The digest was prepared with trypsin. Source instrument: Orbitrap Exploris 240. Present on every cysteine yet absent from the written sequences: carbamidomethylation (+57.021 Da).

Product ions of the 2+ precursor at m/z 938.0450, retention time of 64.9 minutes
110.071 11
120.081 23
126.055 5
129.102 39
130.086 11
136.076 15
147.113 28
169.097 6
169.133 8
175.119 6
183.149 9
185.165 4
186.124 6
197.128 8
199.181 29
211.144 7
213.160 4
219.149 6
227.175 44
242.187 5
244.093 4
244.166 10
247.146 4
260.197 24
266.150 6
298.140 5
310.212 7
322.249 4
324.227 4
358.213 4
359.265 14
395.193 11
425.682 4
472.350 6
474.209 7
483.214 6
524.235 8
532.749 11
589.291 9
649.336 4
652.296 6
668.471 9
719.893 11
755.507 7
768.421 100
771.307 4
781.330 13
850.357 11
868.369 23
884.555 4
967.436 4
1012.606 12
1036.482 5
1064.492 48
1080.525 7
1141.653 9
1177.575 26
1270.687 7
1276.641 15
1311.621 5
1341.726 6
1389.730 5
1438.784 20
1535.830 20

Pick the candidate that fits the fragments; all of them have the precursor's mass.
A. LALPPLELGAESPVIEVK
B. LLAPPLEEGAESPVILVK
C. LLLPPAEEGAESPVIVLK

LLLPPAEEGAESPVIVLK, option C. Match counts for b and y ions: 3 for A, 10 for B and 15 for C.

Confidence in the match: 99%
Ions assigned: 129.102 y1-H2O | 130.086 y1-NH3 | 147.113 y1 | 169.097 int(PA) | 169.133 int(PV-CO) | 183.149 int(LP-CO) | 185.165 int(VI-CO) | 197.128 int(PV) | 199.181 a2 | 211.144 int(LP) | 213.160 int(VI) | 227.175 b2 | 242.187 y2-H2O | 260.197 y2 | 266.150 int(PPA) | 298.140 int(PAE) | 310.212 int(PVI) | 322.249 b3-H2O | 324.227 int(LLP) | 359.265 y3 | 395.193 int(PPAE) | 472.350 y4 | 524.235 int(PPAEE) | 668.471 y6 | 719.893 y14^2+ | 755.507 y7 | 768.421 y15^2+ | 1012.606 y10 | 1141.653 y11 | 1270.687 y12 | 1341.726 y13 | 1438.784 y14 | 1535.830 y15